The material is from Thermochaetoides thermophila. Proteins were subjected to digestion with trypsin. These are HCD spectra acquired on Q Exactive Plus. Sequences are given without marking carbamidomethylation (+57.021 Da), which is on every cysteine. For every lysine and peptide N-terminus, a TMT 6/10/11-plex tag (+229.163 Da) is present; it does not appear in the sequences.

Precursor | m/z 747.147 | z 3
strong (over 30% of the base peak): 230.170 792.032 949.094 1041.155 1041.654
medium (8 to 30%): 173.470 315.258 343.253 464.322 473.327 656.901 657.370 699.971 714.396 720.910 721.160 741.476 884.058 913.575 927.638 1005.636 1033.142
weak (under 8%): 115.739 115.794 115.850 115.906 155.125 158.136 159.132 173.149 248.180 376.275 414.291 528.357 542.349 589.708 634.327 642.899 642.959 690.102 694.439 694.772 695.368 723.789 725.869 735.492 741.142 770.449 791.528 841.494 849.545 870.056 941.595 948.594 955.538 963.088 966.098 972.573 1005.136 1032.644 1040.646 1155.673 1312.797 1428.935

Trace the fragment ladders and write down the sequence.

The precursor ion at m/z 747.147 carries charge 3+, so its neutral mass is 2238.419 Da.

For the y series, read from the C-terminus and start from water plus a proton (19.018):
y1 376.275: +357.257 = K(+229.16)
y2 473.327: +97.052 = P
y4 927.638: +454.311 = perhaps K(+229.16) + P (order unknown)
Remaining mass between the last y ion and MH+: 1311.79 = residues not identified by this step

Reading the b ions from the N-terminus, with a proton (1.007) as the start:
b1 343.253: +342.246 = L/I with the terminal +229.16
b2 414.291: +71.038 = A
b3 542.349: +128.058 = Q
b4 657.370: +115.021 = D
b6 841.494: +184.124 = perhaps A + L/I (order unknown)
b7 955.538: +114.044 = N
b8 1312.797: +357.259 = K(+229.16)

That gives LAQD[184.124 Da]NK[454.311 Da]PK; these steps do not settle the rest. Any L could be I.

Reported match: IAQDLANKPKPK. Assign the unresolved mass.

184.124 Da is LA, whose residues add up to 184.121.
454.311 Da is PK[TMT6plex], whose residues add up to 454.311.
Calculated mass 2238.424 Da; observed 2238.419 Da.

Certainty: 99%
Peak labels: intact tag at 230.170, a1 at 315.258, b1 at 343.253, y1 at 376.275, b2 at 414.291, y4^2 at 464.322, y2 at 473.327, b3 at 542.349, b8^2 at 656.901, b4 at 657.370, y6^2 at 699.971, y7^2 at 735.492, prec-H2O^3 at 741.142, prec-NH3^3 at 741.476, y8^2 at 792.032, b6 at 841.494, y9^2 at 849.545, b10^2 at 884.058, y10^2 at 913.575, y4 at 927.638, y11^2 at 949.094, b7 at 955.538, b8 at 1312.797